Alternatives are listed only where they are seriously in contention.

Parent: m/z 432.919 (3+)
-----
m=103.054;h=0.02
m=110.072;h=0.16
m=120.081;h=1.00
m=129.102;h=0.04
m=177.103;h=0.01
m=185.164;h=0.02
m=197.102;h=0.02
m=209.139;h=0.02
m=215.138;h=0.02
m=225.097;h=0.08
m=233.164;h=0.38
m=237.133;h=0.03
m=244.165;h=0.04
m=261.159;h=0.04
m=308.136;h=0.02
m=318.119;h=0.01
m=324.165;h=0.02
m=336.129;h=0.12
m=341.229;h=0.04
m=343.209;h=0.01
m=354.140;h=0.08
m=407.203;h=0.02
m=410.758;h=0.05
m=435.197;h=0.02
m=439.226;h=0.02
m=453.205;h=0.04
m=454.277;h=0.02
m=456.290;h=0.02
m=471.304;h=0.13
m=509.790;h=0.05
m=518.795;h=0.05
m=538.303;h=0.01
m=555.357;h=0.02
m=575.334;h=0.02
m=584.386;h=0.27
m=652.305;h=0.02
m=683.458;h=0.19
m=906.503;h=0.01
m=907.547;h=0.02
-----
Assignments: 244.165 is y2, 471.304 is y4, 584.386 is y5, 683.458 is y6, 410.758 is y7²⁺, 907.547 is y8, 454.277 is y8²⁺, 518.795 is y9²⁺, 575.334 is y10²⁺, 261.159 is b2, 129.102 is y1-H2O, 509.790 is y9-H2O²⁺, 233.164 is a2, 197.102 is int SH-CO, 209.139 is int HV-CO, 225.097 is int SH, 237.133 is int HV, 324.165 is int SHV, 336.129 is int ESH-H2O, 341.229 is int LAR, 354.140 is int ESH, 453.205 is int ESHV, 110.072 is immonium H, 120.081 is immonium F
Rank 1: FIESHVLARPK [99%]
Modified residues: none
Explained intensity: 92%
Cleavages seen: 8 of 10

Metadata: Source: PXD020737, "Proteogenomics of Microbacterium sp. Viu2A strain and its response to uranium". Biological source: Microbacterium sp. Conditions of this sample: strain: Viu2A. The protein sample was treated with trypsin for digestion. MS/MS acquired on Q Exactive HF.